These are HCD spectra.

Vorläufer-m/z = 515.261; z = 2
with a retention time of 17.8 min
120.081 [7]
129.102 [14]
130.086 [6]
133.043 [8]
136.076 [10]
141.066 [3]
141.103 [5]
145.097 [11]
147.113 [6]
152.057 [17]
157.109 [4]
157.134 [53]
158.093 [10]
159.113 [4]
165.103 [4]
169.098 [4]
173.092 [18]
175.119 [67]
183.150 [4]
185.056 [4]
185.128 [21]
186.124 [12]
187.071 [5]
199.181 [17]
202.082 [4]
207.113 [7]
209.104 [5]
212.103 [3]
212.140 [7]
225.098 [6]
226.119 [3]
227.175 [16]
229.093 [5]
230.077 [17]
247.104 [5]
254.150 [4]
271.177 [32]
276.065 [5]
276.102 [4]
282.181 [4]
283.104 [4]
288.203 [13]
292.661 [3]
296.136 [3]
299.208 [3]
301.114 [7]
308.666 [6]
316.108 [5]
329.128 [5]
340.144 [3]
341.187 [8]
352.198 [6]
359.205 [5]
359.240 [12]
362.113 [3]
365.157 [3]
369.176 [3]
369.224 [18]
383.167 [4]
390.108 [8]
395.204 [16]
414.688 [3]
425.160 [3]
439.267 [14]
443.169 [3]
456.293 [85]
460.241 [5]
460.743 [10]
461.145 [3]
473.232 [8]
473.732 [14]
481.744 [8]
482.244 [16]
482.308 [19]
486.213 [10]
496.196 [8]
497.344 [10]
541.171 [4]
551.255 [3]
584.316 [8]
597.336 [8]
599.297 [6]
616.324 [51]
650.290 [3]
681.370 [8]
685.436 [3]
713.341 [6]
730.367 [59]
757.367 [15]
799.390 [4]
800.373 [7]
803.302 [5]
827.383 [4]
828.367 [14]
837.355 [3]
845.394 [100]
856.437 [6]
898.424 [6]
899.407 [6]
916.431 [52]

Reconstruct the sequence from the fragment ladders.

Precursor (2+) at m/z 515.261: neutral mass 1028.507 Da.

The y-ion series, read from the C-terminus, with a start of 19.018 (water plus a proton):
y1 175.119: +156.101 = R
y2 288.203: +113.084 = L/I
y3 359.240: +71.037 = A
y4 456.293: +97.053 = P
y5 616.324: +160.031 = C(+57.02)
y6 730.367: +114.043 = N
y7 845.394: +115.027 = perhaps D
y8 916.431: +71.037 = A
Subtract the last y ion from the whole peptide (MH+): 113.08 = L/I

That gives LA[gap 115.027]NC[Carbamidomethyl]PALR; these steps do not settle the rest. Read L as L or I.

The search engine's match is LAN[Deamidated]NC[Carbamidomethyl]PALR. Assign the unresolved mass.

115.027 Da is N[Deamidated], whose residues add up to 115.027.
The peptide's calculated mass is 1028.507 Da.

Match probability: 99%
Assigned peaks: 133.043 C(cam) immonium; 141.103 int. PA-CO; 157.109 y1-H2O; 157.134 a2; 158.093 y1-NH3; 169.098 int. PA; 175.119 y1; 185.128 b2; 187.071 int. AN[Deamidated]; 202.082 int. N[Deamidated]N-CO; 230.077 int. N[Deamidated]N; 271.177 y2-NH3; 282.181 int. PAL; 288.203 y2; 301.114 int. AN[Deamidated]N; 308.666 y5 2+; 329.128 int. C[Carbamidomethyl]PA; 359.240 y3; 390.108 int. N[Deamidated]NC[Carbamidomethyl]; 414.688 y7-NH3 2+; 439.267 y4-NH3; 443.169 int. NC[Carbamidomethyl]PA; 456.293 y4; 461.145 int. AN[Deamidated]NC[Carbamidomethyl]; 599.297 y5-NH3; 616.324 y5; 713.341 y6-NH3; 730.367 y6; 828.367 y7-NH3; 845.394 y7; 899.407 y8-NH3; 916.431 y8